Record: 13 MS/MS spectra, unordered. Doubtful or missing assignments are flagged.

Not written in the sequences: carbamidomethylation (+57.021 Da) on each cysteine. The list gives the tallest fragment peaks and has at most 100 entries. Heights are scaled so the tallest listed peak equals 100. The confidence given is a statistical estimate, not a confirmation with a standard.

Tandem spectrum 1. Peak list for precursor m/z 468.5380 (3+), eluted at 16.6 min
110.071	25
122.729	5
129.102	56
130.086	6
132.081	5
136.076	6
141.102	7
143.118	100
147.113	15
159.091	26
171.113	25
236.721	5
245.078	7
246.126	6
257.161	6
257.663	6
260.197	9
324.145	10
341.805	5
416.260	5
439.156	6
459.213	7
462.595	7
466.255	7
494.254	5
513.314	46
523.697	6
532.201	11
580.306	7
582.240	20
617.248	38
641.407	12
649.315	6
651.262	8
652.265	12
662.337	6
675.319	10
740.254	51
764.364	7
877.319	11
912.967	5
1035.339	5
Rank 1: AVGIWHCGS[Dehydrated]CM[Oxidation]K
Reliability: 40%
Ions assigned:
110.071: immonium H
129.102: y1-H2O
130.086: y1-NH3
143.118: a2
147.113: y1
159.091: immonium W
171.113: b2
324.145: int(WH)
439.156: y7++
494.254: int(GIWH)
532.201: y8++
617.248: y10++
740.254: y6
877.319: y7

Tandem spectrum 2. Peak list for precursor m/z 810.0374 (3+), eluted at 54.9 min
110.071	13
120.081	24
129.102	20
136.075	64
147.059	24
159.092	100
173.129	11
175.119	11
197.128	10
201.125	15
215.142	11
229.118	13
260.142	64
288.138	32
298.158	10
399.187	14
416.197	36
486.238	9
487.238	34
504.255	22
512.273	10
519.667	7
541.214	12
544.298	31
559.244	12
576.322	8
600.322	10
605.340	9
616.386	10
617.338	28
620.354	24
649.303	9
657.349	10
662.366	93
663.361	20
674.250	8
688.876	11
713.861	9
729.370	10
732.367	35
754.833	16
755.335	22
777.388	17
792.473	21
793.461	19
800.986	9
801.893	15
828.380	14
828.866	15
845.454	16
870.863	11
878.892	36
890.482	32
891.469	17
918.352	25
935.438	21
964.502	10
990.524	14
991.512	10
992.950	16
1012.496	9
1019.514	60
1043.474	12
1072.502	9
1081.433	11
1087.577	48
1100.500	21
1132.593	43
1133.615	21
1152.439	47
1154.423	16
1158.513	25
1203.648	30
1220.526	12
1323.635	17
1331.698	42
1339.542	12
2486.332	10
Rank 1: LDGGTDITFPDGDQELDLGSAGGR, carrying a sodium ion in place of a proton (+21.982 Da) at an undetermined site
Reliability: 90%
Protein match: Probable RNA-binding protein 23 (RBM23, Q86U06)
Ions assigned:
120.081: immonium F
175.119: y1
201.125: a2
229.118: b2
486.238: y6-H2O
504.255: y6
559.244: b6
600.322: y7-NH3
617.338: y7
732.367: y8
754.833: y15++
755.335: y15++ isotope
828.380: y16++
845.454: y9
878.892: y17++
935.438: y18++
992.950: y19++
1043.474: y20++
1100.500: y22++

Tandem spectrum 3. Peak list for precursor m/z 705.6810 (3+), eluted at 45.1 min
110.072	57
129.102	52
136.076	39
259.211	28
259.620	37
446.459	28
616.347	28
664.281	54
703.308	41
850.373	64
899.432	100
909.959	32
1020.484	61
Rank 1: GKDCEIPVPVGISVTDEN[Deamidated]GK
Reliability: 80%
Ions assigned:
129.102: y1-H2O
664.281: y6
703.308: b6
850.373: y8
899.432: b8
1020.484: y10

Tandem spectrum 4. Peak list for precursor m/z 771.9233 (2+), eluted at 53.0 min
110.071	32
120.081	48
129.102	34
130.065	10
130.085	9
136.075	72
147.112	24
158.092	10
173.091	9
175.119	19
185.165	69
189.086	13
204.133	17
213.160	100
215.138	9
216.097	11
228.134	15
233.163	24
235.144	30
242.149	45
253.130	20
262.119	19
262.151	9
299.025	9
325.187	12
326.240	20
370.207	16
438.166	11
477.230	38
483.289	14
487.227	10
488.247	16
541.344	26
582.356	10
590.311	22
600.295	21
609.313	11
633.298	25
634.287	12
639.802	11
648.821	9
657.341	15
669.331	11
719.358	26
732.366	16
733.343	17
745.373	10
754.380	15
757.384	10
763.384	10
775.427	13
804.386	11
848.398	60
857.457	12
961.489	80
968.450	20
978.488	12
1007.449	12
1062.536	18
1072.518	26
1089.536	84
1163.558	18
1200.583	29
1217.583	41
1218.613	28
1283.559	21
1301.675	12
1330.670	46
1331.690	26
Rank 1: VLLQQIEELGSEGK
Reliability: 99%
Modified residues: none
Monoisotopic mass: 1541.8301 Da
Protein match: Luc7-like protein 3 (LUC7L3, O95232)
Ions assigned:
129.102: y1-H2O
130.085: y1-NH3
147.112: y1
185.165: a2
204.133: y2
213.160: b2
242.149: int(LQ)
326.240: b3
370.207: int(LQQ)
477.230: y5
483.289: int(LLQQ)
582.356: b5
590.311: y6
600.295: y11-H2O++
609.313: y11++
657.341: y12-NH3++
719.358: y7
848.398: y8
961.489: y9
1072.518: y10-NH3
1089.536: y10
1200.583: y11-NH3
1217.583: y11
1330.670: y12

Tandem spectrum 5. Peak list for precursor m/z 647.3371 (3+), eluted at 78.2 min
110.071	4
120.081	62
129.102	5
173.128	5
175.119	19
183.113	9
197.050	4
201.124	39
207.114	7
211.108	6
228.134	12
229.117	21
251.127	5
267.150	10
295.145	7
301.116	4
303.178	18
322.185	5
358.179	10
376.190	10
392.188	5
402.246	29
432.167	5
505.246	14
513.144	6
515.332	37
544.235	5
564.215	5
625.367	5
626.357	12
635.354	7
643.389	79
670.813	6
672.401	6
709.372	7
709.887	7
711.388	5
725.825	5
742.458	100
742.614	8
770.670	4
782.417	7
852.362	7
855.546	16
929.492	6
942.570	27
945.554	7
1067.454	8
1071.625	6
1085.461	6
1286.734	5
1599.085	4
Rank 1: EVFFMN[Deamidated]TQSIVQLVQR
Reliability: 70%
Competing matches: EVFFMNTQ[Deamidated]SIVQLVQR, 30%
Protein match: Acetyl-CoA carboxylase 1 (ACACA, Q13085)
Ions assigned, assuming the first:
120.081: immonium F
175.119: y1
201.124: a2
211.108: b2-H2O
228.134: int(VQ)
229.117: b2
267.150: int(FF-CO)
295.145: int(FF)
303.178: y2
358.179: b3-H2O
376.190: b3
402.246: y3
505.246: b4-H2O
515.332: y4
626.357: y5-NH3
643.389: y5
709.372: y12++
742.458: y6
852.362: b7-H2O
855.546: y7
942.570: y8
1067.454: b9-H2O
1085.461: b9

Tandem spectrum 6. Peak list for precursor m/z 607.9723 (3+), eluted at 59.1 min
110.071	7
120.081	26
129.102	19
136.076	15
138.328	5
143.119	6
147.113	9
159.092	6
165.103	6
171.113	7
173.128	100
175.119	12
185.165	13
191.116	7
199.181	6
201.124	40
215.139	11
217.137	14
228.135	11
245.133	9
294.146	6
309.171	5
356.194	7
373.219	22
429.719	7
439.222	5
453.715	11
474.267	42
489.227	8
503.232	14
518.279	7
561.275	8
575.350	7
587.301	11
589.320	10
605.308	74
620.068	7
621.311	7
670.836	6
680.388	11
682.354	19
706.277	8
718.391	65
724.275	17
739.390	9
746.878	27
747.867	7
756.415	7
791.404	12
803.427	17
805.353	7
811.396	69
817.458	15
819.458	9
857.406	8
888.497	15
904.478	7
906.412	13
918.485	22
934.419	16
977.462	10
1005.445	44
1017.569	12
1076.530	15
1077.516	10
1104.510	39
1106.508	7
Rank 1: SLEEGEGPIAVIMTPTR, carrying a sodium ion in place of a proton (+21.982 Da) at an undetermined site
Reliability: 90%
Protein match: Probable ATP-dependent RNA helicase DDX46 (DDX46, Q7L014)
Ions assigned:
143.119: int(AV-CO)
171.113: int(AV)
173.128: a2
175.119: y1
201.124: b2
217.137: int(IM-CO)
245.133: int(IM)
356.194: y3-NH3
373.219: y3
474.267: y4
587.301: y5-H2O
605.308: y5
682.354: y13++
718.391: y6
724.275: b7
746.878: y14++
811.396: y15++
817.458: y7
888.497: y8
906.412: a9
934.419: b9
1005.445: b10
1076.530: a11
1104.510: b11

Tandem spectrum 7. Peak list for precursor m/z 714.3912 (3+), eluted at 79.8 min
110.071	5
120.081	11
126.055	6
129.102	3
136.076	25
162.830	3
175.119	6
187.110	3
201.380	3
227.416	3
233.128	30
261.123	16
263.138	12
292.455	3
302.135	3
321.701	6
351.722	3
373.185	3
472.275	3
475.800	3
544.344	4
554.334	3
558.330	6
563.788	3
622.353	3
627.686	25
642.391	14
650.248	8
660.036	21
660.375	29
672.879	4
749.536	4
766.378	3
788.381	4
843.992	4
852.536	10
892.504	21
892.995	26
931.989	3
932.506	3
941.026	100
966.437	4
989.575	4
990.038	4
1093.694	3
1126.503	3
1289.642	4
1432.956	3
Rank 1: YPPPTELLDLQPLPVSALR with a sodium ion in place of a proton (+21.982 Da); the site is not settled
Reliability: 40%
Ions assigned:
136.076: immonium Y
175.119: y1
187.110: int(VS)
233.128: a2
261.123: b2
321.701: y6++
627.686: y17+++
642.391: y6
660.036: y18+++
660.375: y18+++ isotope
852.536: y8
892.504: y16++
932.506: y17-NH3++
941.026: y17++
1093.694: y10
1289.642: b11

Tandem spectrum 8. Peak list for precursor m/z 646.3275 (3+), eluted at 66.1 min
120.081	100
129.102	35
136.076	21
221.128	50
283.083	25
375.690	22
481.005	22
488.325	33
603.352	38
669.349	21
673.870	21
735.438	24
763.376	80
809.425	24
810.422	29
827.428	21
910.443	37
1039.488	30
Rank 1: AHSLFLASAEFCN[Deamidated]ILSR
Reliability: 90%
Modified residues: deamidation on N13
Monoisotopic mass: 1935.9513 Da
Protein match: Death domain-associated protein 6 (DAXX, Q9UER7)
Ions assigned:
120.081: immonium F
488.325: y4
603.352: y5
763.376: y6
809.425: b8-H2O
827.428: b8
910.443: y7
1039.488: y8

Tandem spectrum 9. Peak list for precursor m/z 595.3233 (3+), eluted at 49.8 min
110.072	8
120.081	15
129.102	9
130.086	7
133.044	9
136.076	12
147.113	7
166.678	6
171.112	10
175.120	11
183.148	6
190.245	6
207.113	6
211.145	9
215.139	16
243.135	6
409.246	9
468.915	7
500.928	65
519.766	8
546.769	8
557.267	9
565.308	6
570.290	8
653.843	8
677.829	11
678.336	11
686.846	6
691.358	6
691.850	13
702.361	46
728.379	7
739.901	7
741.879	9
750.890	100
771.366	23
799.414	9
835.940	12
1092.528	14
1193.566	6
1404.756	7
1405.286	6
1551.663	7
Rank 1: LGLPPLTPEQQEALQK plus a sodium ion in place of a proton (+21.982 Da), site not determined
Reliability: 90%
Protein match: Poly(U)-binding-splicing factor PUF60 (PUF60, Q9UHX1)
Ions assigned:
129.102: y1-H2O
130.086: y1-NH3
147.113: y1
171.112: b2
409.246: int(PPLT)
500.928: y13+++
546.769: y9++
653.843: y11++
702.361: y12++
741.879: y13-H2O++
750.890: y13++
835.940: y15++
1092.528: y9
1193.566: y10

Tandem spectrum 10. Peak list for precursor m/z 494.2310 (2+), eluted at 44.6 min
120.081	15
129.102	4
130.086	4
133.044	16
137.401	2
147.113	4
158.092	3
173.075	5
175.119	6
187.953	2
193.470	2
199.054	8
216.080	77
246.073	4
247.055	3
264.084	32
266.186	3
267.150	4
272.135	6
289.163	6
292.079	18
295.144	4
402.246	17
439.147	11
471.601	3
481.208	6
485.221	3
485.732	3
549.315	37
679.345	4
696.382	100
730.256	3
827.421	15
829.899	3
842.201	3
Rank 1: CMFFLNR
Reliability: 99%
Modified residues: only the fixed ones
Monoisotopic mass: 986.4466 Da
Protein match: Protein SON (SON, P18583)
Ions assigned:
120.081: immonium F
133.044: a1
158.092: y1-NH3
175.119: y1
264.084: a2
267.150: int(FF-CO)
272.135: y2-NH3
289.163: y2
292.079: b2
295.144: int(FF)
402.246: y3
439.147: b3
485.221: prec-H2O++
549.315: y4
696.382: y5
827.421: y6

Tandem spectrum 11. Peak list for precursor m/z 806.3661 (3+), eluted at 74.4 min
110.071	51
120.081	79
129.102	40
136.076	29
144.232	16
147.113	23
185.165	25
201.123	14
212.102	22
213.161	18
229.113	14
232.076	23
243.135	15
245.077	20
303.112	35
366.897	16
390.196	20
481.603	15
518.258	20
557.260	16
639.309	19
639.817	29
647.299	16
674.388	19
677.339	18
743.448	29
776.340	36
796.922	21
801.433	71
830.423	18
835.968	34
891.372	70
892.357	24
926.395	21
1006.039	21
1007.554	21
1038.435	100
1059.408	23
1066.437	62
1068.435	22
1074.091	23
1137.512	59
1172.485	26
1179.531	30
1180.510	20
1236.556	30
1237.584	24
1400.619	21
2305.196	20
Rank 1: ACAIFCVDEIVVFDEEGQDAK selected as M+2
Reliability: 99%
Modified residues: only the fixed ones
Monoisotopic mass: 2414.0770 Da
Protein match: 28S rRNA (uridine-N(3))-methyltransferase (SPOUT1, Q5T280)
Ions assigned:
120.081: immonium F
129.102: y1-H2O
147.113: y1
185.165: int(IV-CO)
201.123: y2-NH3
213.161: int(IV)
232.076: b2
243.135: int(EI)
245.077: int(DE)
303.112: b3
518.258: y5
647.299: y6
776.340: y7
891.372: y8
1038.435: y9
1066.437: b9
1137.512: y10
1179.531: b10
1236.556: y11

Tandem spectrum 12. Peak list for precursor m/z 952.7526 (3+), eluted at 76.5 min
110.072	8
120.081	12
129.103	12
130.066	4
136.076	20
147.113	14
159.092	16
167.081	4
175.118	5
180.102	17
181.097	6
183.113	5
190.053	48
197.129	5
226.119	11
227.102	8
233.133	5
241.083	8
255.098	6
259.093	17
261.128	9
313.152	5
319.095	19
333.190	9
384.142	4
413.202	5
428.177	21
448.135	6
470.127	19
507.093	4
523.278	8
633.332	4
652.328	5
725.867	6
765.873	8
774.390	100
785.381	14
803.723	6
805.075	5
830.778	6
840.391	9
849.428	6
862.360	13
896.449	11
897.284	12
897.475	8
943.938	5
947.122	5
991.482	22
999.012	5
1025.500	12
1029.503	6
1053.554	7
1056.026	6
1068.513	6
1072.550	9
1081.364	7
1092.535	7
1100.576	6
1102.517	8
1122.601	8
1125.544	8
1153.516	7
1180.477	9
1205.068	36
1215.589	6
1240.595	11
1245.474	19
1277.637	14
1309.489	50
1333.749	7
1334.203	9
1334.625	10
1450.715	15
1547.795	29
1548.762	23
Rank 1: MEEPQS[Phospho]DPSVEPPLSQETFSDLWK
Reliability: 55%
Competing matches: MEEPQSDPS[Phospho]VEPPLSQETFSDLWK, 20%
Ions assigned, assuming the first:
120.081: immonium F
129.103: y1-H2O
147.113: y1
159.092: immonium W
333.190: y2
413.202: int(PSVE)
652.328: int(PPLSQE)
725.867: y12++
765.873: y13-NH3++
774.390: y13++
896.449: y7
897.284: b7
1025.500: y8
1029.503: y18-NH3++
1081.364: b9
1240.595: y10
1309.489: b11
1450.715: y12
1547.795: y13

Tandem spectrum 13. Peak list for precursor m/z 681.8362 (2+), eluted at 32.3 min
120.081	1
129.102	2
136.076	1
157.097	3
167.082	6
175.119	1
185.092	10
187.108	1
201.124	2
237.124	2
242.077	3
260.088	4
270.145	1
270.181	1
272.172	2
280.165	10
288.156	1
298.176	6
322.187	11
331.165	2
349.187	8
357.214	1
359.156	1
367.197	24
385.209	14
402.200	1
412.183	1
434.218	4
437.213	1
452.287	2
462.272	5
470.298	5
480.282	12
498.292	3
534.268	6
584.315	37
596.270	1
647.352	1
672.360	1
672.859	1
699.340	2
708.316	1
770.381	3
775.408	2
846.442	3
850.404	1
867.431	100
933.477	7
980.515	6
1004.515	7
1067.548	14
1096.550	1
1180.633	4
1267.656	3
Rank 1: GSDVASAQLPN[Deamidated]FR
Reliability: 90%
Modified residues: deamidation on N11
Monoisotopic mass: 1361.6575 Da
Protein match: 28S rRNA (uridine-N(3))-methyltransferase (SPOUT1, Q5T280)
Ions assigned:
120.081: immonium F
175.119: y1
242.077: b3-H2O
260.088: b3
322.187: y2
359.156: b4
412.183: b5-H2O
437.213: y3
534.268: y4
647.352: y5
775.408: y6
846.442: y7
933.477: y8
1004.515: y9

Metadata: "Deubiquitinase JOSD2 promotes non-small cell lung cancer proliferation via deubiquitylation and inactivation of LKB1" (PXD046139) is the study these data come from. The sample was obtained from Homo sapiens. The study asks how the deubiquitinase JOSD2 promotes non-small cell lung cancer growth, and it identifies LKB1 as a substrate whose kinase activity JOSD2 suppresses. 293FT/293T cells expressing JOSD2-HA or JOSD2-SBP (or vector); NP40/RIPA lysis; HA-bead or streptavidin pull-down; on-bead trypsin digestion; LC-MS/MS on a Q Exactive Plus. Experimental condition: material: cell lysate affinity pull-down. For digestion, trypsin was used. Spectra were acquired by HCD fragmentation; the instrument was Q Exactive Plus.